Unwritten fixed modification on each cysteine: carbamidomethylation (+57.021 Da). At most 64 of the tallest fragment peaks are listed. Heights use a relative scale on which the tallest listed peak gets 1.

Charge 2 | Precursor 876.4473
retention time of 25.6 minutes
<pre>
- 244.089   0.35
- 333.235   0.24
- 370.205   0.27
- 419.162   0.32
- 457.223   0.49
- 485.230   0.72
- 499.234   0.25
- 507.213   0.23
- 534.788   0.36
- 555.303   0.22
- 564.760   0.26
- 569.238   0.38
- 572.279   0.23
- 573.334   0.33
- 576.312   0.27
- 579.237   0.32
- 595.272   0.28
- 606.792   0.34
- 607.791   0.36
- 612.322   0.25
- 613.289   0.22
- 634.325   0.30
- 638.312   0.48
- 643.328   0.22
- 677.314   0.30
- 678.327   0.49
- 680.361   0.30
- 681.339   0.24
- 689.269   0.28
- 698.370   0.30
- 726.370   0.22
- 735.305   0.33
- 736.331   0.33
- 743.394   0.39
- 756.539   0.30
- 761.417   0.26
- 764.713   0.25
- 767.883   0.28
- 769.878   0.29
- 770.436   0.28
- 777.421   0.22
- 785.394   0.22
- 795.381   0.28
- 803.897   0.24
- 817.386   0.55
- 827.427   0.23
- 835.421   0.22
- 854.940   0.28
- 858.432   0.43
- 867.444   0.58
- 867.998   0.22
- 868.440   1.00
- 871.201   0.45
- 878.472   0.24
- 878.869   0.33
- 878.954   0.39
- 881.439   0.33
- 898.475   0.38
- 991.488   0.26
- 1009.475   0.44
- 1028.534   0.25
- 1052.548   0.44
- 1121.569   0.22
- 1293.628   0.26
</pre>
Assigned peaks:
m/z 485.23: b4
m/z 867.44: parent-18^2
m/z 638.31: b11-18^2
m/z 743.39: y7-18
m/z 898.48: y8
m/z 244.09: b2
m/z 573.33: y5
m/z 881.44: y8-17
m/z 698.37: y12^2
m/z 767.88: b13^2
m/z 595.27: b5-18
m/z 370.21: int. LQQ
m/z 991.49: b8
m/z 761.42: y7
m/z 1293.63: b11
m/z 613.29: b5
m/z 726.37: b6
Sequence: ENLQQLQHSTNQLAK
P(correct): 99%
Alternative assignments: n/a
Modified residues: none
Molecular formula: C73H122N24O26
Precursor error: -9.2 ppm
Explained intensity: 28%
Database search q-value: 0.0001
Peptide ends: one end was not made by the enzyme

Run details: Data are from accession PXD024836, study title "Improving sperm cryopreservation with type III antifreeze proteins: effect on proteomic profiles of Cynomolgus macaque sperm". Recorded for this sample: organism: Macaca fascicularis; material: sperm. The peptides result from digestion with trypsin. Mass spectrometer used: timsTOF Pro.